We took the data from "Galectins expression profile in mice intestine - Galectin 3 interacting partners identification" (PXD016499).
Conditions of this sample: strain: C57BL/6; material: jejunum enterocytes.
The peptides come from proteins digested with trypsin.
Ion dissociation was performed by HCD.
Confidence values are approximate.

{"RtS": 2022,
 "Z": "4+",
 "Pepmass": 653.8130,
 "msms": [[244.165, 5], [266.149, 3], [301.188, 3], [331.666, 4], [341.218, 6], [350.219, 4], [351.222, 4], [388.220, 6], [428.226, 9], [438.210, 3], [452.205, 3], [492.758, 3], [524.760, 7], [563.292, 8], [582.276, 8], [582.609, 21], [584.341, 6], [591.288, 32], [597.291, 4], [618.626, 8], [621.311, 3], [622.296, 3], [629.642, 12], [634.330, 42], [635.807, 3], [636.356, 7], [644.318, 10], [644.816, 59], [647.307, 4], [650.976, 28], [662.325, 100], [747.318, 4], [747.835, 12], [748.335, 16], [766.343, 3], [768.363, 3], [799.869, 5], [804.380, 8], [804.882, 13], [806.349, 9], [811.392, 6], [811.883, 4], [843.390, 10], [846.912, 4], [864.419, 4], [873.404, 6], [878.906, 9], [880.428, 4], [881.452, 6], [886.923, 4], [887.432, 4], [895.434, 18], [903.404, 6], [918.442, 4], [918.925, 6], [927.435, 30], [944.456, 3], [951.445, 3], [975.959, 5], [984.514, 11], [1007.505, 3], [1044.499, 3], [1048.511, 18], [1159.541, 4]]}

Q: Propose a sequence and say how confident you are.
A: REAAYAPPASGNQNHPGM(ox)YPVSGPK - 0.99

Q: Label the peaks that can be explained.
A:
- y2, 244.165
- y3, 301.188
- y4, 388.220
- y6, 584.341
- y10, 1048.511
- y10++, 524.760
- y15++, 799.869
- y16++, 843.390
- y17++, 878.906
- y18++, 927.435
- y18+++, 618.626
- y19++, 975.959
- y19+++, 650.976
- b4, 428.226
- b5, 591.288
- b6, 662.325
- b6++, 331.666
- y10-CH4SO, 984.514
- y10-CH4SO++, 492.758
- y16-CH4SO++, 811.392
- y17-CH4SO++, 846.912
- y18-CH4SO++, 895.434
- y18-NH3++, 918.925
- b6-H2O, 644.318
- a5, 563.292
- a6, 634.330
- int. APP, 266.149